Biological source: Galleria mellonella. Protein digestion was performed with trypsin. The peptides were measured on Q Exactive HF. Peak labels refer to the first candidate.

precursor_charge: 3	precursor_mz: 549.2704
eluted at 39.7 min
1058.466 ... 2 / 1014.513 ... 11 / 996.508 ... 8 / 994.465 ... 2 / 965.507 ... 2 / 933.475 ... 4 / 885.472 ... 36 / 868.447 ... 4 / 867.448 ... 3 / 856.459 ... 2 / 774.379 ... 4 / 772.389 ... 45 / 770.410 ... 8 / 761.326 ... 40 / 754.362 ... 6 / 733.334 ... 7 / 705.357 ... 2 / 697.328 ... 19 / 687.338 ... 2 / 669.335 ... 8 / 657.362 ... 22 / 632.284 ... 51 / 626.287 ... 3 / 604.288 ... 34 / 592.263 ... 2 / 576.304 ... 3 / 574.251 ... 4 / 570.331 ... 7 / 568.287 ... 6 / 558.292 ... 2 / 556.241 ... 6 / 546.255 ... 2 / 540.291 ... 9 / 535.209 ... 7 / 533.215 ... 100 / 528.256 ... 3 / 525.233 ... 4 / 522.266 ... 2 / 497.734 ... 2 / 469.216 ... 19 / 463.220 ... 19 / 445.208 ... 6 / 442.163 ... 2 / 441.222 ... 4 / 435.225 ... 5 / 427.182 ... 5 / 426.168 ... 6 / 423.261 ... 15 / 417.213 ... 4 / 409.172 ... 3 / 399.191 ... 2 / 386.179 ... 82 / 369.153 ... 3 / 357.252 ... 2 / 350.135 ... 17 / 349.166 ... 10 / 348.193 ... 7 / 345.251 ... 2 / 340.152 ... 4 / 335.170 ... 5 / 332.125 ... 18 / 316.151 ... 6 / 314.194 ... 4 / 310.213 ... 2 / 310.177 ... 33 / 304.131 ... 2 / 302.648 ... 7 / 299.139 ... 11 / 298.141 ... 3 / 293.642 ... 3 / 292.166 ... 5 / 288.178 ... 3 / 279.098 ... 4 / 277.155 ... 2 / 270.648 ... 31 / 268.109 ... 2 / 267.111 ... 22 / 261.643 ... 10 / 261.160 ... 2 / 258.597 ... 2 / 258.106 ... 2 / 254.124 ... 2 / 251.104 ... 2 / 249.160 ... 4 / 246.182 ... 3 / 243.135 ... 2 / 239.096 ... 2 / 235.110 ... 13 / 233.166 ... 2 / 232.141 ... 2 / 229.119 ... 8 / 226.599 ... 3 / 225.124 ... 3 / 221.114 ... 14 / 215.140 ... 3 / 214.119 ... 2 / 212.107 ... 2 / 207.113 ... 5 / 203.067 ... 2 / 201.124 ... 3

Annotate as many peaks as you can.
y2+: 310.18
y3+: 423.26
y4+: 570.33
y5+: 657.36
y6+: 772.39
y7+: 885.47
y8+: 1014.51
b3+: 386.18
b4+: 533.22
b4++: 267.11
b5+: 632.28
b6+: 761.33
y2-H2O+: 292.17
y4-NH3++: 277.16
y7-NH3+: 868.45
y8-H2O+: 996.51
b2-NH3+: 254.12
b3-NH3+: 369.15
b4-CH4SO+: 469.22
b4-H2O++: 258.11
b4-NH3++: 258.60
b5-CH4SO+: 568.29
b6-CH4SO+: 697.33
b9-H2O+: 1058.47
a5+: 604.29
a6+: 733.33
VE-CO internal: 201.12
DS internal: 203.07
SF-CO internal: 207.11
EI-CO internal: 215.14
EI-H2O internal: 225.12
VE internal: 229.12
FL-CO internal: 233.17
SF internal: 235.11
EI internal: 243.14
FL internal: 261.16
IDS-H2O internal: 298.14
IDS internal: 316.15
DSF-H2O internal: 332.13
SFL internal: 348.19
DSF internal: 350.14
IDSF internal: 463.22

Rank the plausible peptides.
RNDM(ox)VEIDSFLYK
How sure: almost certain, 99%
Other possibilities: none in contention
Likely also present: YYDYFVVK, charge 2, m/z 548.77; its peaks: y2+ 246.18, y3+ 345.25, b3+ 442.16, y6+ 770.41, y7+ 933.48